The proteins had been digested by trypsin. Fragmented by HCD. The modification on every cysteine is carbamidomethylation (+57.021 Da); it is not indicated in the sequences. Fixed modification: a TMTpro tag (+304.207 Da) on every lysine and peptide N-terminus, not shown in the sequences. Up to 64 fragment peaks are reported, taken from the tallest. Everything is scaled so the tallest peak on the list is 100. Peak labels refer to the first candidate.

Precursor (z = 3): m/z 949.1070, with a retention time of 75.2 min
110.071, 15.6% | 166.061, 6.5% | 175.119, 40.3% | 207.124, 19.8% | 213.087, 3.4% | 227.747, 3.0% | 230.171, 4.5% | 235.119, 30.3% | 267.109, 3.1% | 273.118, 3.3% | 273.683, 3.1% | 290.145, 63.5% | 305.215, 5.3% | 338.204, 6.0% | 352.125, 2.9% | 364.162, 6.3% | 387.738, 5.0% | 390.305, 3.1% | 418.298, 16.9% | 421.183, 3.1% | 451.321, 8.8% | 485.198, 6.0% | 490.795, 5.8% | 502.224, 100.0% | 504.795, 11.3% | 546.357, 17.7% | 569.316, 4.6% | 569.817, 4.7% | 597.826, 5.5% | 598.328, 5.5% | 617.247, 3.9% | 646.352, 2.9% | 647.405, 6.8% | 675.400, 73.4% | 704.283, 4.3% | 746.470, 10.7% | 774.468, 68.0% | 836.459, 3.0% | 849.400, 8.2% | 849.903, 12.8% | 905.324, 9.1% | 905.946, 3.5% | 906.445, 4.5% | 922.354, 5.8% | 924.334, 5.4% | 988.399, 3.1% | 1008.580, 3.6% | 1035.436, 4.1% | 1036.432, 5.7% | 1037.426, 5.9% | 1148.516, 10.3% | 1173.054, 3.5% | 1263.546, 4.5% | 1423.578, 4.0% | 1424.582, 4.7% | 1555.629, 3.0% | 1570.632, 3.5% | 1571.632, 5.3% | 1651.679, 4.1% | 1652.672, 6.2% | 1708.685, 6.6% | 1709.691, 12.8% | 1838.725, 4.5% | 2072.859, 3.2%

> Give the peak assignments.
175.119 -> y1 +R; 290.145 -> y2 +D; 502.224 -> y4 +PD; 617.247 -> y5 +D; 704.283 -> y6 +S; 922.354 -> y7 +W(diox); 1035.436 -> y8 +L; 1148.516 -> y9 +L; 1263.546 -> y10 +D; 1423.578 -> y11 +C; 1651.679 -> y13 +PM; 1708.685 -> y14 +G; 1036.432 -> y17^2+ +PHE; 418.298 -> b1 +L; 546.357 -> b2 +Q; 675.400 -> b3 +E; 774.468 -> b4 +V; 1008.580 -> b6 +PH; 504.795 -> b6^2+; 569.316 -> b7^2+ +E; 597.826 -> b8^2+ +G; 646.352 -> b9^2+ +P; 849.400 -> b12^2+ +MCD; 905.946 -> b13^2+ +L; 273.118 -> y2-17; 485.198 -> y4-17; 905.324 -> y7-17; 390.305 -> a1; 647.405 -> a3; 746.470 -> a4; 207.124 -> int(PH-28); 213.087 -> int(DP); 235.119 -> int(PH); 267.109 -> int(HE); 364.162 -> int(PHE); 421.183 -> int(PHEG); 110.071 -> Imm-H; 305.215 -> tag ion; 569.817 -> b7^2+ 13C; 598.328 -> b8^2+ 13C; 849.903 -> b12^2+ 13C; 906.445 -> b13^2+ 13C; 1424.582 -> y11 13C; 1652.672 -> y13 13C; 1709.691 -> y14 13C

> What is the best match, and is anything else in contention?
LQEVPHEGPMCDLLW(diox)SDPDDR
How sure: probable, 90%

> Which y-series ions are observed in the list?
y1, y2, y4, y5, y6, y7, y8, y9, y10, y11, y13, y14 and y17.